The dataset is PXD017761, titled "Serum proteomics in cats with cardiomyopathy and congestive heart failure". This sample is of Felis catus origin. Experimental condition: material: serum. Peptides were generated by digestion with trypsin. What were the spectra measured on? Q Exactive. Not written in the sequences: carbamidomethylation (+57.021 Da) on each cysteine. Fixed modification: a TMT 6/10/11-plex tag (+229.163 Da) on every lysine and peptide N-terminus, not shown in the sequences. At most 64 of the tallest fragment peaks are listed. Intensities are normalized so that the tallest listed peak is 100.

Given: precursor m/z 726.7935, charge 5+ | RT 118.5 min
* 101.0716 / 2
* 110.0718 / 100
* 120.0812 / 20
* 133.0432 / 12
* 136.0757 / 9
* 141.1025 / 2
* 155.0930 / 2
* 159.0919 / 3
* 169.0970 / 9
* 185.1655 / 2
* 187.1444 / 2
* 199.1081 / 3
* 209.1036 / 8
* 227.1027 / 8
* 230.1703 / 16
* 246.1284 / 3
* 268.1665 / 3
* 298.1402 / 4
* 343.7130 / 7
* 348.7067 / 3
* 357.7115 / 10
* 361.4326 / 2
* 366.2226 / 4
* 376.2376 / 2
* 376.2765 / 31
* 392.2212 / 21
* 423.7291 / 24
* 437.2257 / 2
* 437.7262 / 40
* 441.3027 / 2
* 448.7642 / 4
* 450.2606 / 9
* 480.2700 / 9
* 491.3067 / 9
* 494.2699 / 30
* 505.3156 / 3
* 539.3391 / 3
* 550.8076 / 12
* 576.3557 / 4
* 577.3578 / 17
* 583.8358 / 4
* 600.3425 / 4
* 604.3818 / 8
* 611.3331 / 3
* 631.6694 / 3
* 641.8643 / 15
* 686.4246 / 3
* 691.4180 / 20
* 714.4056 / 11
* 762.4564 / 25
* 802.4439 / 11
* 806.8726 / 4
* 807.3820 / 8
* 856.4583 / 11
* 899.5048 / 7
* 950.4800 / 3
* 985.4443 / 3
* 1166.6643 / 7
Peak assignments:
y1 +K: 376.2765
y2 +D: 491.3067
y3 +L: 604.3818
y4 +S: 691.4180
y5 +A: 762.4564
y6 +H: 899.5048
y6^2: 450.2606
y9 +PAV: 1166.6643
y9^2: 583.8358
y14^2: 856.4583
b3 +FLS: 577.3578
b4 +H: 714.4056
b4^2: 357.7115
b5^2 +C: 437.7262
b6^2 +L: 494.2699
b7^2 +L: 550.8076
b8^2 +V: 600.3425
b4-18^2: 348.7067
b9-18^2: 641.8643
int. PA-28: 141.1025
int. PA: 169.0970
int. TP: 199.1081
int. HA: 209.1036
int. PAV: 268.1665
int. PAE: 298.1402
H immonium: 110.0718
F immonium: 120.0812
C(cam) immonium: 133.0432
cleaved tag: 230.1703
Best match: FLSHCLLVTLACHHPAEFTPAVHASLDK (very strong)
Formula: C159[13C]8H259N41[15N]2O43S2
Calculated mass: 3628.9052 Da
Error: +7.1 ppm
Matched intensity: 74%
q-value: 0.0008